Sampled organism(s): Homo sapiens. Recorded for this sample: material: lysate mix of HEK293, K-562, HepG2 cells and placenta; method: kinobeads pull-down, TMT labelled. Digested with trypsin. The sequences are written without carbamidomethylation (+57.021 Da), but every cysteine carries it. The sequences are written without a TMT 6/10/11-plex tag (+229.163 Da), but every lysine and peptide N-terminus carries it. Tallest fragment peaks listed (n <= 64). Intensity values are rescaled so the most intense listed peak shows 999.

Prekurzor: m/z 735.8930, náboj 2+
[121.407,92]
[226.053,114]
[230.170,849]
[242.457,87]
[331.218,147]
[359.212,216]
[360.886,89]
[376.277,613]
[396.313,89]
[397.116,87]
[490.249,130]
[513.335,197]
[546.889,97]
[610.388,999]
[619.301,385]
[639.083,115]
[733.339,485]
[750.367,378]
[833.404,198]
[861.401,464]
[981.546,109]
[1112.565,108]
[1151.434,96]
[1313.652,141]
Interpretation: EMENQPHK (prob. 99%)
Mods: only the fixed ones
Matched intensity: 78%
Bonds covered: 7 of 7
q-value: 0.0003
Organism: Homo sapiens
Precursor neutral mass: 1469.771 Da
Order not fixed by the main ion series: none
Fragment annotation:
ion	m/z
y1	376.277
y2	513.335
y3	610.388
y6	981.546
y7	1112.565
b1	359.212
b2	490.249
b3	619.301
b4	733.339
b5	861.401
a1	331.218
a5	833.404
intact tag	230.170